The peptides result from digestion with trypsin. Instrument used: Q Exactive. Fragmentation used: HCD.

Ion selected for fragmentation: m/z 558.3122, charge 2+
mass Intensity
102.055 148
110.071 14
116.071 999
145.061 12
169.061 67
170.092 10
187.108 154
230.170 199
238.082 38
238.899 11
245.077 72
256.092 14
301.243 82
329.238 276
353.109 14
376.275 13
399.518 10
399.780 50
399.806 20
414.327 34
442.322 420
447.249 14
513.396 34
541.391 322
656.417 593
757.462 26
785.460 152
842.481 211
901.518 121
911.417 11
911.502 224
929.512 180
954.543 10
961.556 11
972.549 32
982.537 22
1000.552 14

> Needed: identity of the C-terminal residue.
Proline (P).

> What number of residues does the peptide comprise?
Residues: 9.

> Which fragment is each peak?
102.055: E immonium; 116.071: y1+; 145.061: internal-GS; 187.108: y2+; 230.170: intact tag; 245.077: internal-DE; 301.243: a1+; 329.238: b1+; 414.327: a2+; 442.322: b2+; 513.396: a3+; 541.391: b3+; 656.417: b4+; 757.462: a5+; 785.460: b5+; 842.481: b6+; 901.518: a7+; 911.502: b7-H2O+; 929.512: b7+; 982.537: b8-H2O+; 1000.552: b8+

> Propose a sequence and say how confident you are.
[TMT6plex]-VLVDEGSAP [very strong]

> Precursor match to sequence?
Error +2.3 ppm vs. calculated m/z 558.3109.

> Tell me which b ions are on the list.
b1, b2, b3, b4, b5, b6, b7 and b8.

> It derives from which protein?
Lymphocyte-specific protein 1 (Lsp1, A0A8I5ZYW3), residues 450 to 458.